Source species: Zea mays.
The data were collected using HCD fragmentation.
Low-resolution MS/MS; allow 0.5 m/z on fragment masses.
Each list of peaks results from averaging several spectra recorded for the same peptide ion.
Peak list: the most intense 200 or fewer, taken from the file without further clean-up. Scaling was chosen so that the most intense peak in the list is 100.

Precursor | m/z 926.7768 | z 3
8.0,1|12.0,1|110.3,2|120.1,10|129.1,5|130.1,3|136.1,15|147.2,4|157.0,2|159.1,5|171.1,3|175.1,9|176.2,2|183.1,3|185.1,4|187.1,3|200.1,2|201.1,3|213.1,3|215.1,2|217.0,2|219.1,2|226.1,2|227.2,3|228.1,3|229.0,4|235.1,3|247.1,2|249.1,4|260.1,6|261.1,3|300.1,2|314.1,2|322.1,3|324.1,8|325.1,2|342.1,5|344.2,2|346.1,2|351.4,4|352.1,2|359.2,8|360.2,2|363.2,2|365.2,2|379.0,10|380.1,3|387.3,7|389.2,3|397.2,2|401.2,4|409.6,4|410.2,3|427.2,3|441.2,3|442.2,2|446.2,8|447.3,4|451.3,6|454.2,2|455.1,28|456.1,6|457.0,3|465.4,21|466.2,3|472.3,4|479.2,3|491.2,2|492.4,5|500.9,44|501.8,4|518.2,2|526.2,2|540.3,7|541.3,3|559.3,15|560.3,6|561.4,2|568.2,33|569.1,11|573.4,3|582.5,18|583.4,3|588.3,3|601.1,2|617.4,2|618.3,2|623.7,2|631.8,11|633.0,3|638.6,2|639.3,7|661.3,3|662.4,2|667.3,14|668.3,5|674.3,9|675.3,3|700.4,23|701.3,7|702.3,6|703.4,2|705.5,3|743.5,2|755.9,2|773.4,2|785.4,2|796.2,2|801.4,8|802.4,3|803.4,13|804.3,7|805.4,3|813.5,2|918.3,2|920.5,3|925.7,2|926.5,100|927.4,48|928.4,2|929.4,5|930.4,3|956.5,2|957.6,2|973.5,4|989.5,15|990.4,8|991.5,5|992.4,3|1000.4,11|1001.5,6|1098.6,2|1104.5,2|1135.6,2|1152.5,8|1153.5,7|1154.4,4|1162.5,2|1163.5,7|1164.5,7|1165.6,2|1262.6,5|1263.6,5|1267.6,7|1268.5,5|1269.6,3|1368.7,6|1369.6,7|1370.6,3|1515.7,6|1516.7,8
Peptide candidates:
1. ALHEHNVQ[Deamidated]AYVFTDYWEDIGTIR (good)
Formula: C127H180N32O39
Calculated mass: 2777.3085 Da
Share of listed intensity explained: 23%
Protein match: Glucose-1-phosphate adenylyltransferase large subunit 2, chloroplastic/amyloplastic (AGP2, P55234)
Position in protein: 333-355
Matched peaks:
* 120.1 = imm F
* 136.1 = imm Y
* 159.1 = imm W
* 175.1 = y1+
* 185.1 = b2+
* 226.1 = b4++
* 322.1 = b3+
* 389.2 = y3+
* 401.2 = b7++
* 446.2 = y4+
* 451.3 = b4+
* 559.3 = y5+
* 588.3 = b5+
* 674.3 = y6+
* 675.3 = y6+ 13C
* 785.4 = y7-H2O+
* 801.4 = b7+
* 802.4 = b7+ 13C
* 803.4 = y7+
* 804.3 = y7+ 13C
* 973.5 = a9+
* 989.5 = y8+
* 990.4 = y8+ 13C
* 1152.5 = y9+
* 1153.5 = y9+ 13C
* 1164.5 = b10+
* 1165.6 = b10+ 13C
* 1267.6 = y10+
* 1268.5 = y10+ 13C
* 1368.7 = y11+
* 1369.6 = y11+ 13C
* 1515.7 = y12+